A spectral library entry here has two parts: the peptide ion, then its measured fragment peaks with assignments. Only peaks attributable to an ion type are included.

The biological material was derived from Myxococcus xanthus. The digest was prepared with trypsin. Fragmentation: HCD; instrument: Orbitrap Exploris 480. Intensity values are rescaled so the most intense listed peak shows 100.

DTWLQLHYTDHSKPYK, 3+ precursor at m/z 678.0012
[380.211,15] (y_6^2+)
[385.151,49] (b_3-18)
[403.160,23] (b_3)
[407.229,61] (y_3)
[516.244,14] (b_4)
[605.979,14] (y_14^3+)
[622.364,17] (y_5)
[629.310,17] (y_10-18^2+)
[638.310,41] (y_10^2+)
[672.002,14] (precursor-18^3+)
[672.330,20] (precursor-17^3+)
[685.847,11] (y_11-18^2+)
[694.851,29] (y_11^2+)
[749.874,27] (y_12-18^2+)
[750.370,48] (y_12-17^2+)
[758.878,45] (y_12^2+)
[806.419,14] (y_13-18^2+)
[815.422,100] (y_13^2+)
[899.446,13] (y_14-18^2+)
[908.465,50] (y_14^2+)
[975.482,17] (y_8)
[1138.547,23] (y_9)
[1275.620,14] (y_10)
Conf.: almost certain, 99%

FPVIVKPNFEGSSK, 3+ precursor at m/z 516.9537
[310.213,21] (int(PVI))
[344.200,7] (b_3)
[378.199,11] (y_4)
[409.280,5] (int(PVIV))
[433.204,8] (y_8^2+)
[467.929,86] (y_13^3+)
[488.250,7] (y_9-18^2+)
[488.743,5] (y_9-17^2+)
[497.253,34] (y_9^2+)
[507.250,6] (y_5)
[546.785,20] (y_10^2+)
[603.330,49] (y_11^2+)
[644.339,9] (y_12-17^2+)
[652.862,57] (y_12^2+)
[654.321,6] (y_6)
[701.390,19] (y_13^2+)
[768.351,6] (y_7)
[847.389,5] (y_8-18)
[865.404,100] (y_8)
[993.495,19] (y_9)
[1092.571,16] (y_10)
Conf.: almost certain, 99%

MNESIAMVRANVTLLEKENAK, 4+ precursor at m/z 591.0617
[313.113,9] (int(NES-18))
[331.124,7] (int(NES))
[375.130,10] (b_3)
[416.232,15] (y_7^2+)
[589.338,13] (y_5)
[596.334,29] (y_16^3+)
[634.028,29] (y_17^3+)
[663.041,18] (y_18^3+)
[663.370,40] (y_18^3+ M+1)
[700.366,41] (y_6-18)
[706.055,26] (y_19^3+)
[718.383,100] (y_6)
[744.065,25] (y_20^3+)
[792.969,12] (y_14^2+)
[814.431,11] (y_7-17)
[831.459,39] (y_7)
[858.472,18] (y_15^2+)
[878.456,19] (b_16-17^2+)
[893.994,51] (y_16^2+)
[944.536,11] (y_8)
[950.534,19] (y_17^2+)
[994.062,21] (y_18^2+)
Conf.: almost certain, 99%

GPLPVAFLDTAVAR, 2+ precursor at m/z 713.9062
[250.154,7] (b_3-18)
[268.166,31] (b_3)
[365.221,5] (b_4)
[415.234,5] (int(PVAF))
[436.296,4] (a_5)
[464.288,4] (b_5)
[507.328,6] (a_6)
[517.306,17] (y_5)
[535.326,5] (b_6)
[580.328,67] (y_11^2+)
[632.336,22] (y_6)
[745.421,29] (y_7)
[892.488,42] (y_8)
[963.526,76] (y_9)
[1062.596,24] (y_10)
[1159.648,100] (y_11)
[1272.728,10] (y_12)
Conf.: almost certain, 99%